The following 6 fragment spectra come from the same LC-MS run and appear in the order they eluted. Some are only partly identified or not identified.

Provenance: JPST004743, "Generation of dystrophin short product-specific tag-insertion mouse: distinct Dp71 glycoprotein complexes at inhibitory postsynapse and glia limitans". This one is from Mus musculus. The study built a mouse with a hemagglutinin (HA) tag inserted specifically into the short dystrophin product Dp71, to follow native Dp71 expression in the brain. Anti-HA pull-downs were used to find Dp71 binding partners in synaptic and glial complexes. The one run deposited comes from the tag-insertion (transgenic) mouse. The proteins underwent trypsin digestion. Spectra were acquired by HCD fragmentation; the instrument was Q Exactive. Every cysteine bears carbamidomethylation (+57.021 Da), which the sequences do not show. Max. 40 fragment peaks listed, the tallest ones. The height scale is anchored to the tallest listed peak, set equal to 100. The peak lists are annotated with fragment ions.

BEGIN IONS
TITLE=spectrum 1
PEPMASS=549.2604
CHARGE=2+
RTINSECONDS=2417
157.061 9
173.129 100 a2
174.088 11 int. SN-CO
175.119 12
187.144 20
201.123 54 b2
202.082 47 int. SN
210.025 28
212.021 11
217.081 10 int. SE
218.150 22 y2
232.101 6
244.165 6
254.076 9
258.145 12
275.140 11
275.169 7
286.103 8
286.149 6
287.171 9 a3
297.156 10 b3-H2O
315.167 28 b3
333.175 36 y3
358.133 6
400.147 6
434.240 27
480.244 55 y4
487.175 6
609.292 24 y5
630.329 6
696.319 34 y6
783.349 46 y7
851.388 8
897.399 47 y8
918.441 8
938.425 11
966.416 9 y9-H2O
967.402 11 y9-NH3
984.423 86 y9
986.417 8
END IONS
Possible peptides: {"ISNSSEFS[Formyl]AK": 0.90}
PTMs: formylation on S8 | Precursor error: +2.3 ppm | Intensity explained: 73% | Source protein: Pleckstrin and Sec7 domain containing 3 (Psd3, Q8C0E9) | Organism: Mus musculus | Measured neutral mass: 1096.506 Da | Residues the ladder does not order: A9-K10

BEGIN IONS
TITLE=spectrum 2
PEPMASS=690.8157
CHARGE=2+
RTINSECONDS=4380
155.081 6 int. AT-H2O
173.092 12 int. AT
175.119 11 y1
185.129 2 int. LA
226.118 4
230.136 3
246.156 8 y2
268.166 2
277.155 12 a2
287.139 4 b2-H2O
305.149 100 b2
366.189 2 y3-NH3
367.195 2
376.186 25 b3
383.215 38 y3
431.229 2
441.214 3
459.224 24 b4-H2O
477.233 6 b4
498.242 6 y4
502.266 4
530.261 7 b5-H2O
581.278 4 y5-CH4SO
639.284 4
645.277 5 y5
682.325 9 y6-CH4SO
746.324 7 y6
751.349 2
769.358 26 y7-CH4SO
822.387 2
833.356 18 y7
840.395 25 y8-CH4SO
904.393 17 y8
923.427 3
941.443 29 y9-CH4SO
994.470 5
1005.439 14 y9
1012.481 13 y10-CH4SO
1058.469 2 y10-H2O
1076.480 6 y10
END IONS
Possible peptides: {"[Formyl]-YLATASTM[Oxidation]DHAR": 0.85}
PTMs: formylation on the N-terminus and oxidation on M8 | Precursor error: +2.1 ppm | Intensity explained: 93% | Source protein: Myelin basic protein (Mbp, P04370) | Organism: Mus musculus | Measured neutral mass: 1379.617 Da | Residues the ladder does not order: Y1-L2

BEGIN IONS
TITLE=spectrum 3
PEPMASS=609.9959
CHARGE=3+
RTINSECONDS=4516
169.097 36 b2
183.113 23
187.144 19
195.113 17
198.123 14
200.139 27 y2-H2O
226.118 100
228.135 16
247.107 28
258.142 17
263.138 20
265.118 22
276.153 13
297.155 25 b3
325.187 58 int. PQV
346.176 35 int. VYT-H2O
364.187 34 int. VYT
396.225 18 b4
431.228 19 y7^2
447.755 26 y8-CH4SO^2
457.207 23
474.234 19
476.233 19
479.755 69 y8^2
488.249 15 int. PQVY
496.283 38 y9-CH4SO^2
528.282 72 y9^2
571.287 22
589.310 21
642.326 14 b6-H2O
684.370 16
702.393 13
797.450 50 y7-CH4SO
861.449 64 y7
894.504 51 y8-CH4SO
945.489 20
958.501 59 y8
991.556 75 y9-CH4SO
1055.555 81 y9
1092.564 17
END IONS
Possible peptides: {"APQVYTIPPPKE[Methyl]QM[Oxidation]AK": 0.25, "APQVYTIPPPK[Methyl]EQM[Oxidation]AK": 0.15}
The fragments leave the site open.
Measured neutral mass: 1826.966 Da

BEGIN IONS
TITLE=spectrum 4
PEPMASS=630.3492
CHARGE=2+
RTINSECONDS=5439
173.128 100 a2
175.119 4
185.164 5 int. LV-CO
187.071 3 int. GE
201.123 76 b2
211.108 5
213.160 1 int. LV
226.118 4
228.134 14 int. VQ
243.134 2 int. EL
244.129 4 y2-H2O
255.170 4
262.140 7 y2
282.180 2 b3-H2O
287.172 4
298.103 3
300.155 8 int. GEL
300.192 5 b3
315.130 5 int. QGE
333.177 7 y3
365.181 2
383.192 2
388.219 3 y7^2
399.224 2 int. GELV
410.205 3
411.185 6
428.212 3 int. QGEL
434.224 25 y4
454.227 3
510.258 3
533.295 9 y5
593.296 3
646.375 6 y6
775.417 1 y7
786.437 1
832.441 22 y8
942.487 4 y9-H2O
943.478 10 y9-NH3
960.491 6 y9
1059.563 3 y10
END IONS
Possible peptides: {"SLVQGELVTAS[Formyl]K": 0.90}
PTMs: formylation on S11 | Precursor error: +5.5 ppm | Intensity explained: 88% | Source protein: Alpha-adducin (Add1, Q9QYC0) | Organism: Mus musculus | Measured neutral mass: 1258.684 Da | Residues the ladder does not order: S1-L2, S11-K12

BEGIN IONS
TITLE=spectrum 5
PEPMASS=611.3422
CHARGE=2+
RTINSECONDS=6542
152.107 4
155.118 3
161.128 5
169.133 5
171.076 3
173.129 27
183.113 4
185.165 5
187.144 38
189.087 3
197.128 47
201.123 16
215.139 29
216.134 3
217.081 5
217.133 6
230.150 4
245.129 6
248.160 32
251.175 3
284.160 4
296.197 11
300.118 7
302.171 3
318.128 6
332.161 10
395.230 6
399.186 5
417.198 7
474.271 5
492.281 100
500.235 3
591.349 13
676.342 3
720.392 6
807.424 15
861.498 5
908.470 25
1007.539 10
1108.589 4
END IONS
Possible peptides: unassigned
Measured neutral mass: 1220.670 Da

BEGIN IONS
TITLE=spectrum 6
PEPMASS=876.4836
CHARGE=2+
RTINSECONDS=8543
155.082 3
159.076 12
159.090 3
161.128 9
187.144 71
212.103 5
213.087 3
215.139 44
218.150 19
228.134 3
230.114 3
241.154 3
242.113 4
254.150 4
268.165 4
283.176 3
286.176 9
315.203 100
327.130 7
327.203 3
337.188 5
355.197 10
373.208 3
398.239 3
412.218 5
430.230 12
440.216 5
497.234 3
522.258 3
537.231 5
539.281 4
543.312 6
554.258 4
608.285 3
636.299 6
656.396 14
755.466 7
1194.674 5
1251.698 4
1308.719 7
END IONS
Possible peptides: none found
Measured neutral mass: 1750.953 Da